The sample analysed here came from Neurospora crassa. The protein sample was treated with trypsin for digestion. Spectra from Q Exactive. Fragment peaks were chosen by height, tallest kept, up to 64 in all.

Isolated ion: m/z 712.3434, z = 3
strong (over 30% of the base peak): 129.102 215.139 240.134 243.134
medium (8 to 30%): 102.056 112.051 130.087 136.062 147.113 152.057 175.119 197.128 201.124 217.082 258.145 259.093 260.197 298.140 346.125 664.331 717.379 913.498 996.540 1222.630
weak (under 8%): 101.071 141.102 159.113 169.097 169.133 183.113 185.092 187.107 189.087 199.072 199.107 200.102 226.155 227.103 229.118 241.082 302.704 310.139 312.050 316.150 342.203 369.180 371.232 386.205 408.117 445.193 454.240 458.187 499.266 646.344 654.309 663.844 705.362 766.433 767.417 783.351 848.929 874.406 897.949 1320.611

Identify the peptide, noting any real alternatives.
IEVSEEKPET[+79.9663]PVAQEEIK
Reliability: 99%
Also possible: none in contention

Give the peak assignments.
b2 (243.13) | a2 (215.14) | y1-H2O (129.10) | internal EK-H2O (240.13) | y8 (913.50) | y11-H3PO4 (1222.63) | y1 (147.11) | internal SE (217.08) | y2 (260.20) | internal SEE (346.13) | imm. E (102.06) | internal EV-CO (201.12) | y6 (717.38) | internal EVS-H2O (298.14) | y9-H3PO4 (996.54) | y1-NH3 (130.09) | internal EE (259.09) | internal EK (258.15) | internal PV (197.13) | internal VS-H2O (169.10) | internal PE (227.10) | internal VS (187.11) | internal SE-CO (189.09) | internal EVSE (445.19) | internal EV (229.12) | internal AQ (200.10) | internal PV-CO (169.13) | internal PE-CO (199.11) | internal PVAQEE (654.31) | y3-H2O (371.23) | internal SE-H2O (199.07) | y5 (646.34) | y11 (1320.61) | internal AQEE (458.19) | internal EE-H2O (241.08) | b3 (342.20) | internal VS-CO (159.11) | internal EVS (316.15) | internal KP (226.16) | imm. Q (101.07) | internal PET[+79.9663] (408.12)

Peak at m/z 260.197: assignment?
At m/z 260.197 the ion is y2, which denotes the last 2 residues (IK), charge 1+.